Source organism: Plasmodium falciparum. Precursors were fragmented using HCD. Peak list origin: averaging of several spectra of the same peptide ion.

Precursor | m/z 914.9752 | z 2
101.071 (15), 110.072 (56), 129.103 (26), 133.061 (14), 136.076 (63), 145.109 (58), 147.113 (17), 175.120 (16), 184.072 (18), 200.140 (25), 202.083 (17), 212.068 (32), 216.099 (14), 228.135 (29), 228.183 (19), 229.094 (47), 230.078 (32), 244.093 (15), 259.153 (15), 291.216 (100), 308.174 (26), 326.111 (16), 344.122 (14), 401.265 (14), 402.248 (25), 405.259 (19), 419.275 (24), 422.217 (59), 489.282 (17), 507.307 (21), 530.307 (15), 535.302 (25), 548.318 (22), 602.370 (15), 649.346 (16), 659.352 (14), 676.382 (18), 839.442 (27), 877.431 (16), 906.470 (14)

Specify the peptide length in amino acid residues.
12 amino acid residues.

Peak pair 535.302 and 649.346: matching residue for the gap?
A residue mass of 114.043, that of asparagine (N), matches the observed gap of 114.044.

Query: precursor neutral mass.
Take the m/z, subtract 1.00728, multiply what remains by 2, and you get 1827.936 Da.

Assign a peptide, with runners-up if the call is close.
(itraq4)-YNINNNLYQEQK(itraq4)
Probability: 99%

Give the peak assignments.
291.216 (y(1)), 136.076 (Y immonium), 422.217 (b(2)), 145.109 (cleaved tag), 229.094 (int. NN), 228.135 (int. NI), 839.442 (y(5)), 308.174 (b(1)), 535.302 (b(3)), 402.248 (y(2)-NH3), 200.140 (int. NI-CO), 419.275 (y(2)), 548.318 (y(3)), 507.307 (a(3)), 676.382 (y(4)), 877.431 (b(6)), 649.346 (b(4)), 530.307 (y(3)-H2O), 101.071 (Q immonium), 659.352 (y(4)-NH3), 906.470 (parent-NH3 2+), 401.265 (y(2)-H2O)

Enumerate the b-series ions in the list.
b1, b2, b3, b4 and b6.

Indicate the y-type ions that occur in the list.
y1, y2, y3, y4 and y5.